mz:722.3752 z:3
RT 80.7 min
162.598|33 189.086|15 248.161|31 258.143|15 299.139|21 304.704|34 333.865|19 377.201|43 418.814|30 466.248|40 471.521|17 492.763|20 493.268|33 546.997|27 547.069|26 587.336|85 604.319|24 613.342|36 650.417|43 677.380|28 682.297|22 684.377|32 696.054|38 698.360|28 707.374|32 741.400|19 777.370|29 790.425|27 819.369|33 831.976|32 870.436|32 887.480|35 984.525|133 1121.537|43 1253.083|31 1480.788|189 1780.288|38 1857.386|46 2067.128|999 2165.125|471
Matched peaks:
b(4)-H3PO4++	248.161
y(2)-H2O	258.143
b(5)-H3PO4++	304.704
y(3)	377.201
b(7)++	466.248
y(5)	587.336
b(9)++	604.319
y(6)-NH3	698.360
y(9)	1121.537
b(12)-H3PO4	1480.788
Sequence: RRIS[+79.9663]LPQLYDQQPITEK - 90%
Modified residues: phosphorylation on S4
Molecular formula: C92H154N27O31P
Mass error: -0.2 ppm
Intensity explained: 18%
Backbone bonds with an ion: 5 of 16
Protein: Diacylglycerol kinase (LOC113066686, A0A6P6MD19)
Protein positions: 890-906
Order not fixed by the main ion series: R1-Q7, D10-Q12, P13-I14, T15-K17

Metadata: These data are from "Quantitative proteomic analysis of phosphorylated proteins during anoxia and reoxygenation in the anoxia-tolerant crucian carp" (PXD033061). Taxon: Carassius carassius. The sample: material: brain; extract: phosphopeptides (TiO2 enrichment). The proteins were cleaved with trypsin. The mass spectrometer used for acquisition was Q Exactive.